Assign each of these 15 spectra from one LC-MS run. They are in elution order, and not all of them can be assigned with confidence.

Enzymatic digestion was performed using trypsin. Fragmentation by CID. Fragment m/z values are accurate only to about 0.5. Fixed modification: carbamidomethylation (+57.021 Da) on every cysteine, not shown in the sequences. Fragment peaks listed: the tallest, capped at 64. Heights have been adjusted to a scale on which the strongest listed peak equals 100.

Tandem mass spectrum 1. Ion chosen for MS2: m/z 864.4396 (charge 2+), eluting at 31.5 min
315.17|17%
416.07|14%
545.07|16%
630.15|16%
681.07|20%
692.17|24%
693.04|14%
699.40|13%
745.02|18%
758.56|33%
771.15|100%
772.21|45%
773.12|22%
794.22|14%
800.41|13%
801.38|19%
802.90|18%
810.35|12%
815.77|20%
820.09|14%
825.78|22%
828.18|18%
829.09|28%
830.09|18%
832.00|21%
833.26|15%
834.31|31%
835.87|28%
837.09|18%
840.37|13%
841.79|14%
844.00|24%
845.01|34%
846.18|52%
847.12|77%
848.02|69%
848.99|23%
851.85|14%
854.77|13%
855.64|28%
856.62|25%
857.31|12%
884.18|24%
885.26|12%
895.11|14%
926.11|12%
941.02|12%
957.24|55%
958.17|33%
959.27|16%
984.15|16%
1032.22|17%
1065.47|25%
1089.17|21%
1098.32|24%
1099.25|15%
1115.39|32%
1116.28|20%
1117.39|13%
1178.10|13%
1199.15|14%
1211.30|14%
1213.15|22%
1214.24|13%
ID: KVASEDDVIPEETPAK (firm, 99%)
Peak labels: 416.07 -> y4, 545.07 -> y5 +E, 771.15 -> y7 +PE, 884.18 -> y8 +I, 1098.32 -> y10 +DV, 800.41 -> y15²⁺, 630.15 -> b6, 745.02 -> b7 +D, 957.24 -> b9 +VI, 772.21 -> y7 13C, 885.26 -> y8 13C, 958.17 -> b9 13C, 1099.25 -> y10 13C

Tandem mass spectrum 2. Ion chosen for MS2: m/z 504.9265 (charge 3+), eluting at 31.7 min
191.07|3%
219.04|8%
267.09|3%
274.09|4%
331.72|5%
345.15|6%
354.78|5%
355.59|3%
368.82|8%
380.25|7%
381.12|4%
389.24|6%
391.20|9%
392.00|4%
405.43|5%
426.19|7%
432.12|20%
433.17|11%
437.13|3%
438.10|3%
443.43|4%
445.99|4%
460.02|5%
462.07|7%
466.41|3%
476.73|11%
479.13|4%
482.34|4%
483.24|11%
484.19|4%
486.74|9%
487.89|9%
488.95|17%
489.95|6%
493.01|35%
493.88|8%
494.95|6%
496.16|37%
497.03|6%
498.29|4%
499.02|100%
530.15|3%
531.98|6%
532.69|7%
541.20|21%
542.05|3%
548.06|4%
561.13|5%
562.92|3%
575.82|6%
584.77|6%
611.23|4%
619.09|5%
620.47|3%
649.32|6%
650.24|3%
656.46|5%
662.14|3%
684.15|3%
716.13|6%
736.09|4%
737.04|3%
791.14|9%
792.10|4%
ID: AEHITAIDTESAVR (firm, 99%)
Peak labels: 274.09 -> y2 +VR, 345.15 -> y3 +A, 432.12 -> y4 +S, 368.82 -> b7²⁺, 476.73 -> b9²⁺ +DT, 541.20 -> b10²⁺ +E, 499.02 -> parent-H2O³⁺

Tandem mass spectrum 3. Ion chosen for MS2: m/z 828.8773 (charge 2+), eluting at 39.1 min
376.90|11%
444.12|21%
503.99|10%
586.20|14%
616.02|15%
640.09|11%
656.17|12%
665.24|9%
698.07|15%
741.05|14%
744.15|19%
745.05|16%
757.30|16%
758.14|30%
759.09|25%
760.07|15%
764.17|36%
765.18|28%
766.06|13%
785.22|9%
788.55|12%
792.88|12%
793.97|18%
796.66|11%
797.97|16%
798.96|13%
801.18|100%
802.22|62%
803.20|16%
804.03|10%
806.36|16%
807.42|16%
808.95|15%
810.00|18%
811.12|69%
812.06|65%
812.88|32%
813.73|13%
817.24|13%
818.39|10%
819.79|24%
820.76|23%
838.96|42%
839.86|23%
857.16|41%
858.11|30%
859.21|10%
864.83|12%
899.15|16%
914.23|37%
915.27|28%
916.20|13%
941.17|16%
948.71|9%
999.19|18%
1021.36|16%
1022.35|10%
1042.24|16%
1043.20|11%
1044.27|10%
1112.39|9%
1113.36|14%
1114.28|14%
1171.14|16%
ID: EASEEGLISTSQM(+15.99)MK (tentative, 50%) or EASEEGLISTSQMM(+15.99)K (tentative, 40%)
Positional isomers that this scan does not fully resolve.
Peak labels, taking the likeliest candidate: 640.09 -> y5, 764.17 -> y14²⁺, 819.79 -> parent-H2O²⁺

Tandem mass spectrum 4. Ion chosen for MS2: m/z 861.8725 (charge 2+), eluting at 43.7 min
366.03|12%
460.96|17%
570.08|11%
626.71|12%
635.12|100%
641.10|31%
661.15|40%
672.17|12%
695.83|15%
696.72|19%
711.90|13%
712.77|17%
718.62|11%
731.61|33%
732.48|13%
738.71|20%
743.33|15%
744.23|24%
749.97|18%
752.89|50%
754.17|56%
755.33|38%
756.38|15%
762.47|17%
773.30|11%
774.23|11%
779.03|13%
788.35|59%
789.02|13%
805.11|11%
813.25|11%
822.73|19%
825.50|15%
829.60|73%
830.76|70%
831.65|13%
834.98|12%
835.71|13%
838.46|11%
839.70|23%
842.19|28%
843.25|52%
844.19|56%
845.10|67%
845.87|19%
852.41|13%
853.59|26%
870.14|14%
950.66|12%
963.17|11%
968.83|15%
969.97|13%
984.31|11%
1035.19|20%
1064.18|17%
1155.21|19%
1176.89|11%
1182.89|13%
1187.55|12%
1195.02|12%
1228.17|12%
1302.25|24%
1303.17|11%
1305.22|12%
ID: IRIEEIDDDEEM(+15.99)AE (firm, 99%)
Peak labels: 366.03 -> y3 +M(+15.99)AE, 641.10 -> b5, 754.17 -> b6 +I, 984.31 -> b8 +DD, 752.89 -> b12²⁺, 788.35 -> b13²⁺ +A, 852.41 -> b7-NH3

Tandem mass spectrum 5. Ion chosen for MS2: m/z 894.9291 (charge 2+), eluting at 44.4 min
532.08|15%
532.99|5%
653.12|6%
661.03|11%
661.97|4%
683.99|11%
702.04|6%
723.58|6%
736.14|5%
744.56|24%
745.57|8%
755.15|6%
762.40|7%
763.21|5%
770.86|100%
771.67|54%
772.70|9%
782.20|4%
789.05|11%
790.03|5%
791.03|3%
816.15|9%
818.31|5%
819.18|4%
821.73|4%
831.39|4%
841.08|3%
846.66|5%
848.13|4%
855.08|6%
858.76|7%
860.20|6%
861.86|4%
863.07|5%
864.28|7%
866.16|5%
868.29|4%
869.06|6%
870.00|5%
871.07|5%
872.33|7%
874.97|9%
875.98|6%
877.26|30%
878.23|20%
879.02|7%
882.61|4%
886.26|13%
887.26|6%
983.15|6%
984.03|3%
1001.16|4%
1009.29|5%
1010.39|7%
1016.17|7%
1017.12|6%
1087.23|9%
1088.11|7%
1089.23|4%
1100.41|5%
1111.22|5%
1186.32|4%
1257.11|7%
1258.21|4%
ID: FTPQEVANLQEGGNER (firm, 98%)
Peak labels: 532.08 -> y5, 661.03 -> y6 +E, 789.05 -> y7 +Q, 1016.17 -> y9 +NL, 1087.23 -> y10 +A, 1186.32 -> y11 +V, 770.86 -> y14²⁺ +PQE, 702.04 -> b6, 683.99 -> b6-H2O, 755.15 -> b7-H2O, 983.15 -> b9-NH3, 1111.22 -> b10-NH3, 532.99 -> y5 13C, 661.97 -> y6 13C, 790.03 -> y7 13C, 984.03 -> b9-NH3 13C, 1088.11 -> y10 13C

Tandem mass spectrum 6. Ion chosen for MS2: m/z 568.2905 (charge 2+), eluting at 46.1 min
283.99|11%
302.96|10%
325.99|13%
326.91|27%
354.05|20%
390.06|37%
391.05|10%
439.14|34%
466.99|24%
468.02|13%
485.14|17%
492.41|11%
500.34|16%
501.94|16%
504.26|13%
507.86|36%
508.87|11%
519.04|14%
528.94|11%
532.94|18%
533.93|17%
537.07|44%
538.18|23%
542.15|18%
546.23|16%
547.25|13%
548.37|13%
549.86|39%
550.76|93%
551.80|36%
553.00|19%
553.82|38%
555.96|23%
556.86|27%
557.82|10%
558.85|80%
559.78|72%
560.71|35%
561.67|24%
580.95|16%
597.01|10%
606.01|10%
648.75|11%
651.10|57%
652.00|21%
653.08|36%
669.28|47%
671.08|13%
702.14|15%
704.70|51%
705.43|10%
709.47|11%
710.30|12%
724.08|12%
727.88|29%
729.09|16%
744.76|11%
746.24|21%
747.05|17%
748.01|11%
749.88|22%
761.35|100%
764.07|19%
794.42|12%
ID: EELLNFSQR (firm, 99%)
Peak labels: 302.96 -> y2 +QR, 390.06 -> y3 +S, 537.07 -> y4 +F, 651.10 -> y5 +N, 764.07 -> y6 +L, 439.14 -> y7²⁺ +L, 485.14 -> b4, 746.24 -> b6 +NF, 354.05 -> b3-H2O, 558.85 -> parent-H2O²⁺, 391.05 -> y3 13C, 652.00 -> y5 13C

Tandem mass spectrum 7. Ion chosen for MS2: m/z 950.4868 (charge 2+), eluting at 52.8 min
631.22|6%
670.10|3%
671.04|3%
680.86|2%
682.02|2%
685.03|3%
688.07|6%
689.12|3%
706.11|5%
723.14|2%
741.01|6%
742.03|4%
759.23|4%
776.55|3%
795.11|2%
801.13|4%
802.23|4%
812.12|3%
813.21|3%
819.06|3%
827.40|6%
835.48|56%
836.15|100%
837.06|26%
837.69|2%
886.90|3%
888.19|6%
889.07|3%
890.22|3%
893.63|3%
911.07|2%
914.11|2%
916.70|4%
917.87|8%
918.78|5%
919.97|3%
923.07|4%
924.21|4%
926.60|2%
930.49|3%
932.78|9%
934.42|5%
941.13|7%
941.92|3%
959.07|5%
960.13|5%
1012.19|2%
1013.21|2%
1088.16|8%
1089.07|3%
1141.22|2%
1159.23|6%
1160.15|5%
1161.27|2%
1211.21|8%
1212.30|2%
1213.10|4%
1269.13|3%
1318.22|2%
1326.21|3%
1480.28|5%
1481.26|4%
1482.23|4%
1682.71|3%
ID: LSQDLALAEAEQGDLQAK (good, 90%)
Peak labels: 631.22 -> y6, 759.23 -> y7 +Q, 888.19 -> y8 +E, 959.07 -> y9 +A, 1088.16 -> y10 +E, 1159.23 -> y11 +A, 812.12 -> b8, 1012.19 -> b10 +EA, 723.14 -> b7-H2O, 795.11 -> b8-NH3, 923.07 -> b9-H2O, 889.07 -> y8 13C, 1089.07 -> y10 13C, 1160.15 -> y11 13C

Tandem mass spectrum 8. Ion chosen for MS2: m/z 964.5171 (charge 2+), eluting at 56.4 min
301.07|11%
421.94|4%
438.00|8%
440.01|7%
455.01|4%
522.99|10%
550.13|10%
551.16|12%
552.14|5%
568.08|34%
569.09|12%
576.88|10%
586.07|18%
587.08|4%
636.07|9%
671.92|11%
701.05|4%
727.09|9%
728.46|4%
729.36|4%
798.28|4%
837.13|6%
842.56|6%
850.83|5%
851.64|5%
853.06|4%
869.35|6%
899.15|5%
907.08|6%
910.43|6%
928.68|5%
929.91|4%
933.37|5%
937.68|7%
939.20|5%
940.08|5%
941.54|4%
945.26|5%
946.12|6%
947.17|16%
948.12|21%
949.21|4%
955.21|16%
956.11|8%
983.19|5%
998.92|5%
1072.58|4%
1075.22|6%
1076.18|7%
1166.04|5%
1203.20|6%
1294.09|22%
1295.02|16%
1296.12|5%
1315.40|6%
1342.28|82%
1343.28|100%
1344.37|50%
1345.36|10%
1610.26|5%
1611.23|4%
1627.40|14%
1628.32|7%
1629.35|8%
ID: QTAATIPGLNYGNAAALPGK (good, 90%)
Peak labels: 798.28 -> y9, 1075.22 -> y11 +NY, 1342.28 -> y14 +PGL, 671.92 -> y14²⁺, 586.07 -> b6, 853.06 -> b9 +PGL, 455.01 -> b5-H2O, 568.08 -> b6-H2O, 939.20 -> a10, 301.07 -> y3 or b3, 1627.40 -> y17 or b17, 955.21 -> parent-H2O²⁺, 587.08 -> b6 13C

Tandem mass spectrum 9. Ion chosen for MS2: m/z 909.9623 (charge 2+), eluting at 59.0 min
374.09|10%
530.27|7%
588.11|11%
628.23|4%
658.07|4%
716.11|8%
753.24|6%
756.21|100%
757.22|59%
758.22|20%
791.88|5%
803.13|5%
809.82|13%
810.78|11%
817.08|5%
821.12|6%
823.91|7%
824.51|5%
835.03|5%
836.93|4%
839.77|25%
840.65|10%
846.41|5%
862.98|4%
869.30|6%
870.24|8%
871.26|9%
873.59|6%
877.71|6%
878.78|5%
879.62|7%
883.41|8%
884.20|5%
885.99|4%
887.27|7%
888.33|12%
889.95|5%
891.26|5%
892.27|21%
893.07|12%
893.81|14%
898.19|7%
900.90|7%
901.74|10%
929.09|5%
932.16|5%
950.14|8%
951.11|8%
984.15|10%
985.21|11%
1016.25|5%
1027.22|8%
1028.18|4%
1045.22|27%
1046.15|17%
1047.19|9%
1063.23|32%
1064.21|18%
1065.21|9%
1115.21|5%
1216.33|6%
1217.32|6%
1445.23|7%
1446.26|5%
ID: TVLSSDTMDIPEGVNIK (firm, 99%)
Peak labels: 374.09 -> y3 +NIK, 530.27 -> y5 +GV, 756.21 -> y7 +PE, 869.30 -> y8 +I, 984.15 -> y9 +D, 1115.21 -> y10 +M, 1216.33 -> y11 +T, 753.24 -> y14²⁺ +SSD, 809.82 -> y15²⁺ +L, 835.03 -> b8, 950.14 -> b9 +D, 1063.23 -> b10 +I, 817.08 -> b8-H2O, 932.16 -> b9-H2O, 1045.22 -> b10-H2O, 900.90 -> parent-H2O²⁺, 901.74 -> parent-NH3²⁺, 757.22 -> y7 13C, 1046.15 -> b10-H2O 13C, 1064.21 -> b10 13C, 1217.32 -> y11 13C

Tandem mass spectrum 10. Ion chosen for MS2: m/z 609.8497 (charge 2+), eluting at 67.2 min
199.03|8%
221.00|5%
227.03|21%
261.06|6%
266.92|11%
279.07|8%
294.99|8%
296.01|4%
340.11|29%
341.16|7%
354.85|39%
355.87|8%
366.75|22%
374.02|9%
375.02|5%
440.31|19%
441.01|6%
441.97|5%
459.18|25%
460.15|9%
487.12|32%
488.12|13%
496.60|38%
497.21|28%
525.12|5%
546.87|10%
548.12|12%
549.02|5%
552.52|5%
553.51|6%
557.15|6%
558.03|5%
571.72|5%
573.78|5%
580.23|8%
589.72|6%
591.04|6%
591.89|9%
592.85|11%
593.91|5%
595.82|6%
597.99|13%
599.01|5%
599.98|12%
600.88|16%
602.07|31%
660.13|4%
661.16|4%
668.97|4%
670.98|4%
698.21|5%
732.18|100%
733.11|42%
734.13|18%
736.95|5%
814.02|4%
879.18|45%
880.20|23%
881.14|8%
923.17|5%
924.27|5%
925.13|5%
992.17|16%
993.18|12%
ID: LLLFPIM(+15.99)EAR (good, 95%)
Peak labels: 375.02 -> y3 +EAR, 732.18 -> y6 +PIM(+15.99), 366.75 -> y6²⁺, 879.18 -> y7 +F, 440.31 -> y7²⁺, 496.60 -> y8²⁺ +L, 227.03 -> b2 +LL, 340.11 -> b3 +L, 487.12 -> b4 +F, 199.03 -> a2, 459.18 -> a4, 600.88 -> parent-H2O²⁺, 488.12 -> b4 13C, 733.11 -> y6 13C, 880.20 -> y7 13C

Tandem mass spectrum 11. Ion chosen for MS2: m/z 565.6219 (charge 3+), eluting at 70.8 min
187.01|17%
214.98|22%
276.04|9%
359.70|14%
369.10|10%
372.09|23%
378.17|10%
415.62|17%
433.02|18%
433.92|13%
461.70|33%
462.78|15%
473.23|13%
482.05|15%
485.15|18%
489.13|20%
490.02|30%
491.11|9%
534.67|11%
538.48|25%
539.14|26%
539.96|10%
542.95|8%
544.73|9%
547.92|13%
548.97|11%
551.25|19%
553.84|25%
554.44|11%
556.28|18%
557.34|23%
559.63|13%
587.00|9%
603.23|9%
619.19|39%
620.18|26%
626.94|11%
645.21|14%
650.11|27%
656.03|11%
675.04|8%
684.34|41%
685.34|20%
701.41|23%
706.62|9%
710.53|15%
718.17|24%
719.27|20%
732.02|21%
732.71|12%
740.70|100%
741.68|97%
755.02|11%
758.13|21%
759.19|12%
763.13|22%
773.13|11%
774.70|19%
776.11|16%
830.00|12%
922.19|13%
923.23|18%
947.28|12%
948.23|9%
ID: DVLDGSSVGFVETLEK (firm, 99%)
Peak labels: 276.04 -> y2 +EK, 490.02 -> y4 +TL, 619.19 -> y5 +E, 718.17 -> y6 +V, 922.19 -> y8 +GF, 461.70 -> y8²⁺, 626.94 -> y12²⁺, 684.34 -> y13²⁺ +D, 740.70 -> y14²⁺ +L, 214.98 -> b2 +DV, 587.00 -> b6, 773.13 -> b8 +SV, 415.62 -> b9²⁺ +G, 489.13 -> b10²⁺ +F, 603.23 -> b12²⁺ +VE, 710.53 -> b14²⁺ +TL, 774.70 -> b15²⁺ +E, 372.09 -> y3-NH3, 482.05 -> b5-H2O, 187.01 -> a2, 559.63 -> parent-H2O³⁺, 491.11 -> y4 13C

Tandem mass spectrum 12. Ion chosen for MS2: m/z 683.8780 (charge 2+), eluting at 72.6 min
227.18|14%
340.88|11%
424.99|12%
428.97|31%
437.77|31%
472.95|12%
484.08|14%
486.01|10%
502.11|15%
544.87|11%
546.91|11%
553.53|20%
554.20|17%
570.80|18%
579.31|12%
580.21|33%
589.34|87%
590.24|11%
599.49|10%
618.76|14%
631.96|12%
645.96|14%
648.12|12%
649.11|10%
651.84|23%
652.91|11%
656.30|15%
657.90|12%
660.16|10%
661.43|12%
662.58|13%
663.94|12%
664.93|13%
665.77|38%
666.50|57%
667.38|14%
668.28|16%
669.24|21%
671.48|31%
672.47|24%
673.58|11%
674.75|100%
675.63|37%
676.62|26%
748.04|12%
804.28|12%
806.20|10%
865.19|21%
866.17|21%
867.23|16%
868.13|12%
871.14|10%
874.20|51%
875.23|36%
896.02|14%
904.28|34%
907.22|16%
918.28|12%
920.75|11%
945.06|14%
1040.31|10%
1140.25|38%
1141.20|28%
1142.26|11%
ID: LITSSPVMLFMK (good, 90%)
Peak labels: 424.99 -> y3 +FMK, 669.24 -> y5 +ML, 865.19 -> y7 +PV, 1140.25 -> y10 +TSS, 570.80 -> y10²⁺, 502.11 -> b5, 484.08 -> b5-H2O, 674.75 -> parent-H2O²⁺, 1141.20 -> y10 13C

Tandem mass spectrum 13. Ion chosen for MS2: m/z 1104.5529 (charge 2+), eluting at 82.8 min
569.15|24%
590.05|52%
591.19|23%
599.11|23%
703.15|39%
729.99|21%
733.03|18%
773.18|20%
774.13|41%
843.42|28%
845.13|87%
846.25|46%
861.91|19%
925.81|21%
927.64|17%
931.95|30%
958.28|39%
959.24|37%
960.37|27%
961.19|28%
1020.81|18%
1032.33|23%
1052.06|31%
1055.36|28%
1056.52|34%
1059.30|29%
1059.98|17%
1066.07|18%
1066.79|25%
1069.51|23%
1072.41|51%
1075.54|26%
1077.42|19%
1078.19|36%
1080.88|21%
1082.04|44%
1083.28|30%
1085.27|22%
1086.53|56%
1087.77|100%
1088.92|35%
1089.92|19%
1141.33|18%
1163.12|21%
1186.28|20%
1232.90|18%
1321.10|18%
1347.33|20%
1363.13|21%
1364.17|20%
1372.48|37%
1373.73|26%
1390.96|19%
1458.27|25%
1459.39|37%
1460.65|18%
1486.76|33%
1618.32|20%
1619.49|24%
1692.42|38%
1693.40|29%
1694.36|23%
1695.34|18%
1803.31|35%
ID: CNAGLSFSNADLIAALTLNDK (good, 90%)
Peak labels: 590.05 -> y5, 703.15 -> y6 +L, 774.13 -> y7 +A, 845.13 -> y8 +A, 958.28 -> y9 +I, 1186.28 -> y11 +DL, 931.95 -> y18²⁺, 733.03 -> b7-NH3, 591.19 -> y5 13C, 846.25 -> y8 13C

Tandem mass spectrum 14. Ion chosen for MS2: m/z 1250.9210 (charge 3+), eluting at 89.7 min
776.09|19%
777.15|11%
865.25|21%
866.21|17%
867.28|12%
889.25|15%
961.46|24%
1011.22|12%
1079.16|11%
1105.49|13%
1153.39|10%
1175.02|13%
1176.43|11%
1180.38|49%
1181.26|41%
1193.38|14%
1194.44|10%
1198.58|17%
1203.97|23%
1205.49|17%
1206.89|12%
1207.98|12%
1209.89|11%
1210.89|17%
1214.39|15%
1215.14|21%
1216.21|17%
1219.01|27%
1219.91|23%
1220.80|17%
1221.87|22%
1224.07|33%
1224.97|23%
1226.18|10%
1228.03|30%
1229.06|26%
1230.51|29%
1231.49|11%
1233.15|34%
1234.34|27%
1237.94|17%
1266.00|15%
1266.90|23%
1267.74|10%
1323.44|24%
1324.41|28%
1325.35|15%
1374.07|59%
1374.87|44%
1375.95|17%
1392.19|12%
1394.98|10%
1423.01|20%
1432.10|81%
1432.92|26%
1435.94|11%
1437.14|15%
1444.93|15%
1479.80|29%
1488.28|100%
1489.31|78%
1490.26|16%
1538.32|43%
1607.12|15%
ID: DMDSDLVLDTDGDPLEVGSEYYIHAAM(+15.99)LPQVIGR (good, 90%)
Peak labels: 1180.38 -> y21²⁺, 1237.94 -> y22²⁺ +D, 1266.00 -> y23²⁺ +G, 1374.07 -> y25²⁺ +TD, 1432.10 -> y26²⁺ +D, 1488.28 -> y27²⁺ +L, 1105.49 -> b10, 889.25 -> b8 or y15²⁺

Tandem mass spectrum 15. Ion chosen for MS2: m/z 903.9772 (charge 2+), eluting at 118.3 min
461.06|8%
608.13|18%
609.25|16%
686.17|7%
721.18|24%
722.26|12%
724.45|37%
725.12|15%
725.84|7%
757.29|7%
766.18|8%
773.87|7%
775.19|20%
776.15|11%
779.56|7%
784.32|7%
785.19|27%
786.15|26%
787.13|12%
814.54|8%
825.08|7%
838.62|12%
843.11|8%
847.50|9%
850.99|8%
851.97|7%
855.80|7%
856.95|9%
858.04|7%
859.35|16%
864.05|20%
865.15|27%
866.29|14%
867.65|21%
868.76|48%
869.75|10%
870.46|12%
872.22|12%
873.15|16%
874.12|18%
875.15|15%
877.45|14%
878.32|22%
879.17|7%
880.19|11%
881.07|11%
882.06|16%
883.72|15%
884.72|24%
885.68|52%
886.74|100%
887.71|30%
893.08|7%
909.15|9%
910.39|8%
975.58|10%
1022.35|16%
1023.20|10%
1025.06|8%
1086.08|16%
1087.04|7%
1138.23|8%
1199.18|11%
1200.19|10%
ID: (-17.03)-QFTPTQVLGMLFSNLK (firm, 99%)
Peak labels: 461.06 -> y4, 608.13 -> y5 +F, 721.18 -> y6 +L, 1022.35 -> y9 +LGM, 724.45 -> y13²⁺, 686.17 -> b6, 785.19 -> b7 +V, 880.19 -> b8-H2O, 757.29 -> a7, 722.26 -> y6 13C, 1023.20 -> y9 13C